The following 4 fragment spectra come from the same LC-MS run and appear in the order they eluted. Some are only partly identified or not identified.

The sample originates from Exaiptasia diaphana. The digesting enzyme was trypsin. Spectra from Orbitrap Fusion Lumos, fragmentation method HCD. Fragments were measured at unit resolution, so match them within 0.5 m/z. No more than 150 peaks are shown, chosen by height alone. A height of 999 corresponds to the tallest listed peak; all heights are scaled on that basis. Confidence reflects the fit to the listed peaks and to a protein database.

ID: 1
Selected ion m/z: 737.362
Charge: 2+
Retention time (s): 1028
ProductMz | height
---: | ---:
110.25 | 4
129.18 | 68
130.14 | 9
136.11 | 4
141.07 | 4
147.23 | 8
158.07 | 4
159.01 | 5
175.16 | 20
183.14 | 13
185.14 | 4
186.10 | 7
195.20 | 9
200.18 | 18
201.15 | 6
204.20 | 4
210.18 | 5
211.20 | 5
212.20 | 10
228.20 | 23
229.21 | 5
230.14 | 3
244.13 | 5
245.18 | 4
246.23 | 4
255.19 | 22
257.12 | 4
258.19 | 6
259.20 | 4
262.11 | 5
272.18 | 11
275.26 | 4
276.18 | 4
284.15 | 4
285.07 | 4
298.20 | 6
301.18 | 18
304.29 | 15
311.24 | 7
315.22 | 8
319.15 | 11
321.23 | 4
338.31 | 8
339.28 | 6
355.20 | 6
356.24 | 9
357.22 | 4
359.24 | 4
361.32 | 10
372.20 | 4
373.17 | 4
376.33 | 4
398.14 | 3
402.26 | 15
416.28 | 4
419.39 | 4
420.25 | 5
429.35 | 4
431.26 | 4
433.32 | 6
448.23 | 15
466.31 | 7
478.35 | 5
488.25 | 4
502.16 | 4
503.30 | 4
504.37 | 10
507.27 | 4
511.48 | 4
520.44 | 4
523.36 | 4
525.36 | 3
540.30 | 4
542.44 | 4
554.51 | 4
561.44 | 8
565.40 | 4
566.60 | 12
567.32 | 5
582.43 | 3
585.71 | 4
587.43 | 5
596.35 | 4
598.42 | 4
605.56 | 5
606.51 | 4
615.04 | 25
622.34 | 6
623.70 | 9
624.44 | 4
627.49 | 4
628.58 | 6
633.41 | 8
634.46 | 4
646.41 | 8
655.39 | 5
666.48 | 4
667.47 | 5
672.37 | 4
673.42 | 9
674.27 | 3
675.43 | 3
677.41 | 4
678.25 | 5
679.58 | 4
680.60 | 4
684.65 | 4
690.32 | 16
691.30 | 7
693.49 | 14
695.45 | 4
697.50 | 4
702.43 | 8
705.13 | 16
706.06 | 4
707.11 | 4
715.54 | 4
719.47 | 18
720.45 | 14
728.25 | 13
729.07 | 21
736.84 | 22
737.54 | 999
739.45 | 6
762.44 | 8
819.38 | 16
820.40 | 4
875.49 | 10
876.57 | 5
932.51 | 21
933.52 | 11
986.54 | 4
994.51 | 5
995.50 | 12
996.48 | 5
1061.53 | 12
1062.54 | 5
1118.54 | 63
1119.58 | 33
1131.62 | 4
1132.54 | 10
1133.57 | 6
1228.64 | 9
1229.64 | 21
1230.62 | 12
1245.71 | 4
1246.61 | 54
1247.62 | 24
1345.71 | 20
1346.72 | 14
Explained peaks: y1 175.16 | a2 200.18 | b2-H2O 210.18 | b2 228.20 | y2 304.29 | b3-H2O 338.31 | b3 356.24 | y3-NH3 416.28 | y3 433.32 | y4 504.37 | b5-NH3 525.36 | b5 542.44 | y10-H2O²⁺ 615.04 | b6 655.39 | y5-H2O 672.37 | y5 690.32 | y5 isotope 691.30 | y6 819.38 | y6 isotope 820.40 | y7 932.51 | y7 isotope 933.52 | y8 1061.53 | y8 isotope 1062.54 | y9 1118.54 | y9 isotope 1119.58 | y10 1246.61 | y10 isotope 1247.62 | y11 1345.71 | y11 isotope 1346.72
First choice: KVQGELEE(cam)AEER (prob. 45%); alternatively KVQGELE(cam)EAEER (prob. 15%); alternatively KVQGELEEAEE(cam)R (prob. 5%); alternatively KVQGELEEAE(cam)ER (prob. 5%)
Positional isomers that this scan does not fully resolve.

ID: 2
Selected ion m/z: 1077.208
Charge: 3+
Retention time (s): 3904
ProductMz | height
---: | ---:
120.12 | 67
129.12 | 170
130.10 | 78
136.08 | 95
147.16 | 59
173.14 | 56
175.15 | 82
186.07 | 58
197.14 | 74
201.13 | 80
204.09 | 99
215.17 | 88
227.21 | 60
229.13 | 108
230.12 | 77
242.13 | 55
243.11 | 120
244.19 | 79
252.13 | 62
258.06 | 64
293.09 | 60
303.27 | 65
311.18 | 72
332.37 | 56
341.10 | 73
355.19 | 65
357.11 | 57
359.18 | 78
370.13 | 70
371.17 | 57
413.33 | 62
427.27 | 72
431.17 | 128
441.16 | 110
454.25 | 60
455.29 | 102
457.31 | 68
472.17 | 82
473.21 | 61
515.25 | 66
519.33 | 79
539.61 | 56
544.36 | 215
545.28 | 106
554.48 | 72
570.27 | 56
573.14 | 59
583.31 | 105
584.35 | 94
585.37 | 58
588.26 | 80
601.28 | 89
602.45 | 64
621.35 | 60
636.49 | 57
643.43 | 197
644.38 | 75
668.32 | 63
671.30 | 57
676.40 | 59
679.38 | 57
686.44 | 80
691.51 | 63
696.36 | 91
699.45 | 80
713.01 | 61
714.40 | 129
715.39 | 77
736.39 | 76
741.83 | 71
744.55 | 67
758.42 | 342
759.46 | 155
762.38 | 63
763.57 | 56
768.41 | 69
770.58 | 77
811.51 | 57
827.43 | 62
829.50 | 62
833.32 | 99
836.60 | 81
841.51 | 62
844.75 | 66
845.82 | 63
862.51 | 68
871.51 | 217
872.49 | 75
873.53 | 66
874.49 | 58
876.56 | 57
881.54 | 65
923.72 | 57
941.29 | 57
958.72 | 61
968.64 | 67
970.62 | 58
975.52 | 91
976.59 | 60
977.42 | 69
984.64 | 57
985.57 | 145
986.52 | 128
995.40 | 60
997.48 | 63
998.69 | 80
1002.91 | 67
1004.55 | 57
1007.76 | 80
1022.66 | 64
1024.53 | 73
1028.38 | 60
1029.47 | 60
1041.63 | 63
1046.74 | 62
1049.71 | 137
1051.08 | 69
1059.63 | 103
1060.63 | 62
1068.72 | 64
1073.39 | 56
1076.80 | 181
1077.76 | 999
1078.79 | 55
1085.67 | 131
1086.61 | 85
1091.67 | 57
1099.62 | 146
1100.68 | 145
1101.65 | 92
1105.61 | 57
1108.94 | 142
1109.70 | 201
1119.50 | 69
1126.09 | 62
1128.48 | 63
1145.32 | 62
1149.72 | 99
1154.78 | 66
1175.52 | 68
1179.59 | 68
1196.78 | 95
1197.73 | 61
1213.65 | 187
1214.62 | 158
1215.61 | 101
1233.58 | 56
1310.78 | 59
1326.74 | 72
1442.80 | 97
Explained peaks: Imm-Y 136.08 | y1 175.15 | a2 215.17 | b2 243.11 | y2 303.27 | y3 431.17 | y4 544.36 | b5-H2O 583.31 | b5 601.28 | y5 643.43 | y5 isotope 644.38 | b6-H2O 696.36 | b6 714.40 | b6 isotope 715.39 | y6 758.42 | y6 isotope 759.46 | b7 827.43 | y7 871.51 | y7 isotope 872.49 | y17²⁺ 970.62 | y8 985.57 | y9 1099.62 | b21²⁺ 1179.59 | y10 1213.65 | y11 1326.74
First choice: ELDDQILNKYGVANDVDLNNNIDVLQQR picked at isotope +1 (prob. 98%)

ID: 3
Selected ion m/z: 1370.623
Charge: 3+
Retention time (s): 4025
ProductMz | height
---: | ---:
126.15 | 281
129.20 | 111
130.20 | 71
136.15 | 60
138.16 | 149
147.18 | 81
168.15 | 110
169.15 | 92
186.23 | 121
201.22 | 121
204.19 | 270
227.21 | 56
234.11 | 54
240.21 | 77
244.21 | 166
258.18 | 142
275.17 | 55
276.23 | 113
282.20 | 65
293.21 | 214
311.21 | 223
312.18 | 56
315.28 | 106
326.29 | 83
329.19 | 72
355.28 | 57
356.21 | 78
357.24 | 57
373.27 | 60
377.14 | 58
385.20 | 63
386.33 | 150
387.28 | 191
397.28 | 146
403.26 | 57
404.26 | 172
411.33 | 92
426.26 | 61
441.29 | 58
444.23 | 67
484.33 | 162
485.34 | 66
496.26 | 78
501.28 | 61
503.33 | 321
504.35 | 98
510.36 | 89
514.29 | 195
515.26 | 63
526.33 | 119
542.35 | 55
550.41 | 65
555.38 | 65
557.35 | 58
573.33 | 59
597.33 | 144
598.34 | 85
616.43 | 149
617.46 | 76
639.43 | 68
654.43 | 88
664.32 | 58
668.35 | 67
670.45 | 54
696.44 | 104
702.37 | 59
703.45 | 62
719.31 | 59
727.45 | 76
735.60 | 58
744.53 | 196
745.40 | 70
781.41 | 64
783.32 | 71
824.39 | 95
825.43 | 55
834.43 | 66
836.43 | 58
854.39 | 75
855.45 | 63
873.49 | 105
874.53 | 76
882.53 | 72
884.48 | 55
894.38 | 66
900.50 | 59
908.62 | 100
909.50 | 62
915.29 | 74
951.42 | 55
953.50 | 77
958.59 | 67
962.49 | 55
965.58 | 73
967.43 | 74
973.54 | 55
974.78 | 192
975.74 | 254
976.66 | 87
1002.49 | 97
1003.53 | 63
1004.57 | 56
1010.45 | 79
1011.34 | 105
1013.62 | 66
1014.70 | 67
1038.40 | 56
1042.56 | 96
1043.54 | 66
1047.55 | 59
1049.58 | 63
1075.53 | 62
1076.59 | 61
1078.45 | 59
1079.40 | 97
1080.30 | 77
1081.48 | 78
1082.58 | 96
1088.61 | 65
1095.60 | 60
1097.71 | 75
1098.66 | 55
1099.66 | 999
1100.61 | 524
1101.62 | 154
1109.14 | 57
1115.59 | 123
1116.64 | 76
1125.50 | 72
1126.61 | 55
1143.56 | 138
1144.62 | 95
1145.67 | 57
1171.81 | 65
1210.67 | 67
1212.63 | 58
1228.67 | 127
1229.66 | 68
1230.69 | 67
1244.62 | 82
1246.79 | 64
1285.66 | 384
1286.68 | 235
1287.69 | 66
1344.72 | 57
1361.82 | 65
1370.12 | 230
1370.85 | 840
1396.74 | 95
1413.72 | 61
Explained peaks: y1-H2O 129.20 | Imm-Y 136.15 | y1 147.18 | a2 201.22 | y2-H2O 258.18 | y2 276.23 | b3 326.29 | y3-H2O 386.33 | y3-NH3 387.28 | b4 397.28 | y3 404.26 | y4 503.33 | y4 isotope 504.35 | b5 510.36 | y5 616.43 | y5 isotope 617.46 | b6 639.43 | y6-NH3 727.45 | y6 744.53 | y6 isotope 745.40 | y7 873.49 | y7 isotope 874.53 | b8 882.53 | y8 1002.49 | y8 isotope 1003.53 | b9 1042.56 | b9 isotope 1043.54 | b19²⁺ 1079.40 | y9-NH3 1082.58 | y9 1099.66 | y9 isotope 1100.61 | a10 1115.59 | b10 1143.56 | b10 isotope 1144.62 | y10-H2O 1210.67 | b11-H2O 1212.63 | y10 1228.67 | y10 isotope 1229.66 | y11 1285.66 | y11 isotope 1286.68 | y12-NH3 1396.74 | y12 1413.72
First choice: DLPALEDKC(cam)TSLEQDAEQLC(cam)SEYQGEPEEQIVQEK picked at isotope +1 (prob. 98%)

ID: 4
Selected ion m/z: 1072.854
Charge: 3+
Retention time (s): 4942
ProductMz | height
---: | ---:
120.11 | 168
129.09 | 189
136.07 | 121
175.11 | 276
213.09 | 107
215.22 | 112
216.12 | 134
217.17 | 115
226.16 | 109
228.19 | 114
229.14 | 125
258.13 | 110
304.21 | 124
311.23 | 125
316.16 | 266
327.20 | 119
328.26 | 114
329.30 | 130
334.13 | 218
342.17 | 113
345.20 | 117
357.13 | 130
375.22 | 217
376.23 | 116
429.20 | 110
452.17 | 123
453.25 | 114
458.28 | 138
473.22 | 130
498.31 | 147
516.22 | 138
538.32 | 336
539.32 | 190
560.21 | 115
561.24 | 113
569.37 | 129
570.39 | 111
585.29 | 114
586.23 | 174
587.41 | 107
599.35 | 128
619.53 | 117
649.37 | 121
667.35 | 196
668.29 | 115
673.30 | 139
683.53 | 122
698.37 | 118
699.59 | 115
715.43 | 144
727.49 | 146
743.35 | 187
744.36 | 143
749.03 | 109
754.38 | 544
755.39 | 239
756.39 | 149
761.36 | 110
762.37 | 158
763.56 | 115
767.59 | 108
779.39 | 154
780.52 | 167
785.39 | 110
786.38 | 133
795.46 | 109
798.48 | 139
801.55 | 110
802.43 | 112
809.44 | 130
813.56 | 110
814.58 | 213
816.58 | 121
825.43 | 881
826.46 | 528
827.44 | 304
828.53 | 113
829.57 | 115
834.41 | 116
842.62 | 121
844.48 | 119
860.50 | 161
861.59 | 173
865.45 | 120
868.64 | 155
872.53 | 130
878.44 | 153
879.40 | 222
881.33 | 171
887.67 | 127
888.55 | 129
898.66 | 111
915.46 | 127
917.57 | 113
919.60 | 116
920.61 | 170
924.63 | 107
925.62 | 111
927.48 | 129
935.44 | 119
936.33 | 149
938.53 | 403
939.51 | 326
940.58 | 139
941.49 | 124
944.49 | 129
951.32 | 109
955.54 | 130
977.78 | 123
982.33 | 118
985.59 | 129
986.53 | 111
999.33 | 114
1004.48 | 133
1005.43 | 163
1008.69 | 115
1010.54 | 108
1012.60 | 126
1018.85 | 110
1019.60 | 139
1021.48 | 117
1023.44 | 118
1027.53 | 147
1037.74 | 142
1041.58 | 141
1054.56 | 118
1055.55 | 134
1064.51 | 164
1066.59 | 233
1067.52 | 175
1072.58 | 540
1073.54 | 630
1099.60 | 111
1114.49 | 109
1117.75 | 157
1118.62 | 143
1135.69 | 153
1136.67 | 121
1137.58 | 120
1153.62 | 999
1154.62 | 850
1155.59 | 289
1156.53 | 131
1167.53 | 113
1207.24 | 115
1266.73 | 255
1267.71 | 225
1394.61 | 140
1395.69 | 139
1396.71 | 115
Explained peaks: Imm-Y 136.07 | y1 175.11 | y2 304.21 | b3-H2O 316.16 | b3 334.13 | y3 375.22 | b4-H2O 429.20 | b5-H2O 516.22 | y4 538.32 | y5-H2O 649.37 | y5 667.35 | y6 754.38 | y6 isotope 755.39 | b8-H2O 761.36 | b8 779.39 | y7 825.43 | y7 isotope 826.46 | b9 878.44 | b10 935.44 | y8 938.53 | b11-H2O 1004.48 | y9 1066.59 | y9 isotope 1067.52 | y10 1153.62 | y10 isotope 1154.62 | y11 1266.73 | y11 isotope 1267.71
First choice: EGM(ox)LSSSAVGSIVELQSEQISQIASEYAER picked at isotope +2 (prob. 95%)